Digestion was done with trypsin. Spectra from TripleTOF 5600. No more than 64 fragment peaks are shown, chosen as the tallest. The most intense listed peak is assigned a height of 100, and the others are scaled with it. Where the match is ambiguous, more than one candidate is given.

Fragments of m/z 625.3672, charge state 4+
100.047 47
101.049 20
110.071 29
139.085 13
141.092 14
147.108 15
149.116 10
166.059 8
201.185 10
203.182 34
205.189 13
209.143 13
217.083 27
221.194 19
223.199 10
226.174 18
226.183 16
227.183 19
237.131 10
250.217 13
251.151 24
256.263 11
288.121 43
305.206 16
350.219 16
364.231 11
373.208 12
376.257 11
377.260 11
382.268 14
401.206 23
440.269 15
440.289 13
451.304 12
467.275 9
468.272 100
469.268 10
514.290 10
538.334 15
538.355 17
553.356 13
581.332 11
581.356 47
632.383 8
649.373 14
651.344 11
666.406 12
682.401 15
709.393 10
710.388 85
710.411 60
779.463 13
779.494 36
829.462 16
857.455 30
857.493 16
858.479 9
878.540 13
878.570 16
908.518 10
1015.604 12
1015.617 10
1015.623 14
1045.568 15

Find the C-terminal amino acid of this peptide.
Lysine (K)

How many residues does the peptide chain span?
Peptide length = 16 residues.

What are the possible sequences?
  [iTRAQ8plex]-YLEFISEAIIHVLQSK[iTRAQ8plex] (very strong)

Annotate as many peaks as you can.
m/z 538.355: y2
m/z 666.406: y3
m/z 779.494: y4
m/z 878.570: y5
m/z 1015.617: y6
m/z 468.272: b1
m/z 581.356: b2
m/z 710.411: b3
m/z 857.455: b4
m/z 649.373: y3-17
m/z 440.289: a1
m/z 553.356: a2
m/z 682.401: a3
m/z 288.121: int(SEA)
m/z 350.219: int(IHV)
m/z 364.231: int(IIH)
m/z 110.071: immonium H

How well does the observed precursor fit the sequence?
Against the calculated m/z of 625.3674, the error is -0.4 ppm.

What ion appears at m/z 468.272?
For m/z 468.272, the assignment is b1: the first residue (Y), charge 1+.

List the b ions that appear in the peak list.
b1, b2, b3 and b4.